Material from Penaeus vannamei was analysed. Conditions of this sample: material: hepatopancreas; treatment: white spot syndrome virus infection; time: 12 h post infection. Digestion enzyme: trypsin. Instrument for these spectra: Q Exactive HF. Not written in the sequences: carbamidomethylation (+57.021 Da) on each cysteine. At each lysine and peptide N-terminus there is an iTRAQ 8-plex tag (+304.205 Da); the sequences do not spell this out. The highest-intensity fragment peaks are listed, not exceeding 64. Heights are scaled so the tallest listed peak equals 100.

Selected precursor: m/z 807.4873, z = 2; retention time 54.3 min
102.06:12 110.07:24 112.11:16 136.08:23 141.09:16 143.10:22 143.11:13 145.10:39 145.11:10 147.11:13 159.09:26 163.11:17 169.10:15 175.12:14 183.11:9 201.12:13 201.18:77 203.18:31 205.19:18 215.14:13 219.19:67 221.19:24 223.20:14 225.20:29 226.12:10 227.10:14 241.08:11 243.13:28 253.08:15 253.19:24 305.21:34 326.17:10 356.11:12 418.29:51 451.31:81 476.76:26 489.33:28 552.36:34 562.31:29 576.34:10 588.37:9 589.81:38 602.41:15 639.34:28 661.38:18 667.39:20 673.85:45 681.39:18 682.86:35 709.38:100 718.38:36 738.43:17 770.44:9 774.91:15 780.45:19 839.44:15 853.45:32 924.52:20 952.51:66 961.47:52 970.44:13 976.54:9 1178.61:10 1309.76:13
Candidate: LAILEGFDK, probability 55% / something else, probability 45%
Annotated peaks: 102.06 immonium E; 418.29 b1; 451.31 y1; 489.33 b2; 602.41 b3; 770.44 y4